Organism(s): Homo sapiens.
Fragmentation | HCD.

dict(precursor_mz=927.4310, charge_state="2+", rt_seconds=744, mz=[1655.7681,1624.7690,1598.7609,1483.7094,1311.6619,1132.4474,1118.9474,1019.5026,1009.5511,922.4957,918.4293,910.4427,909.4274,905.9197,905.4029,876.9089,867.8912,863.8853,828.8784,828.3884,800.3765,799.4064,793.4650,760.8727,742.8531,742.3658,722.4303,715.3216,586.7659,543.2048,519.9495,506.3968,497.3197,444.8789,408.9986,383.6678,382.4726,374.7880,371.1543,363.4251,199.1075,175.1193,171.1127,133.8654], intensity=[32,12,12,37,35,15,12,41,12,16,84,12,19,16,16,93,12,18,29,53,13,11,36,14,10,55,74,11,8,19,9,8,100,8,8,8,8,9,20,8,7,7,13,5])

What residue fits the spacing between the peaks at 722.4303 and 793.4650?
Gap: 71.0347 | Match: alanine (A) | Residue mass: 71.0371

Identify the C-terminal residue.
Lysine, written K.

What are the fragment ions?
y4: 497.3197
y6 +PQ: 722.4303
y7 +A: 793.4650
y8 +E: 922.4957
y9 +S: 1009.5511
y13: 1311.6619
y15 +GD: 1483.7094
y15^2+: 742.3658
y16 +N(+0.98): 1598.7609
y17 +G: 1655.7681
y17^2+: 828.3884
y18^2+ +P: 876.9089
b2 +TP: 199.1075
b4 +GN(+0.98): 371.1543
b6 +GD: 543.2048
b13: 1132.4474
y18-H2O^2+: 867.8912
a2: 171.1127
parent-H2O^2+: 918.4293

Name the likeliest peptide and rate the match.
TPGN(+0.98)GDGGSTSEAPQPPRK
Reliability: confident, 99%
Other contenders: -

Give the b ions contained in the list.
b2, b4, b6 and b13.